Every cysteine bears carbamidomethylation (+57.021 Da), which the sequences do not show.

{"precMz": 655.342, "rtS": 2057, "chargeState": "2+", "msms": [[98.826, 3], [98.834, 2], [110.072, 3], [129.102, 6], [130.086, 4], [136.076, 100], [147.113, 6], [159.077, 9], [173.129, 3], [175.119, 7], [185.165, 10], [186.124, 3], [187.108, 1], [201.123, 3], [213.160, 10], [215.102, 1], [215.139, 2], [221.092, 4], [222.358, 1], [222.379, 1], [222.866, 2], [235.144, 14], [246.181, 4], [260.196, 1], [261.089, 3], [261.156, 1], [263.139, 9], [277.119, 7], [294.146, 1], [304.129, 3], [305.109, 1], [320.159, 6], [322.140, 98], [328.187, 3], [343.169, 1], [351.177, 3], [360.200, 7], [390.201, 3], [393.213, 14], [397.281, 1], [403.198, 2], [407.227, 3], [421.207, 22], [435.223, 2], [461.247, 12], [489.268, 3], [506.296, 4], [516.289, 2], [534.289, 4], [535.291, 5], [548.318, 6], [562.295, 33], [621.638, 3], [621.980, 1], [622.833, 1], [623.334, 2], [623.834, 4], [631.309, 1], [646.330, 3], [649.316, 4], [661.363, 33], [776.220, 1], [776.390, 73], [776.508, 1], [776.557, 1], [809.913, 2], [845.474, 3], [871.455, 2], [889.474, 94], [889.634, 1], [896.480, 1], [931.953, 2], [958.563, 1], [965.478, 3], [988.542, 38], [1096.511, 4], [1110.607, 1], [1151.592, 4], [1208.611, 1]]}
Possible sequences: {"TGYVLDVTTGQR": "firm, 99%"}
Calculated monoisotopic mass: 1308.6674 Da
Share of listed intensity explained: 85%
Cleavages seen: 9 of 11
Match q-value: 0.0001
Protein: RRM domain-containing protein (PSYICH_LOCUS1090, A0A9P0G2U8)
Organism: Psylliodes chrysocephalus
Observed mass: 1308.669 Da
Peak identities: 136.076 = Imm-Y, 322.140 = b3+, 889.474 = y8+, 776.390 = y7+, 988.542 = y9+, 562.295 = y5+, 661.363 = y6+, 421.207 = b4+, 393.213 = a4+, 235.144 = internal YV-CO, 461.247 = y4+, 185.165 = internal VL-CO, 213.160 = internal VL, 159.077 = b2+, 263.139 = internal YV, 360.200 = y3+, 175.119 = y1+, 320.159 = internal GYV, 506.296 = a5+, 534.289 = b5+, 649.316 = b6+, 221.092 = internal GY, 328.187 = internal VLD, 304.129 = b3-H2O+, 646.330 = precursor-H2O++, 173.129 = internal VT-CO, 201.123 = internal VT, 871.455 = y8-H2O+, 403.198 = b4-H2O+, 215.102 = internal DV, 631.309 = b6-H2O+, 187.108 = internal DV-CO, 294.146 = a3+, 343.169 = y3-NH3+

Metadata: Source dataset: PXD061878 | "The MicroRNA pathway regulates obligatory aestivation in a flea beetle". This one is from Psylliodes chrysocephalus. Recorded for this sample: material: whole body, adult females (pool of 4). Proteins were subjected to digestion with trypsin. Run on Q Exactive, fragmented with HCD.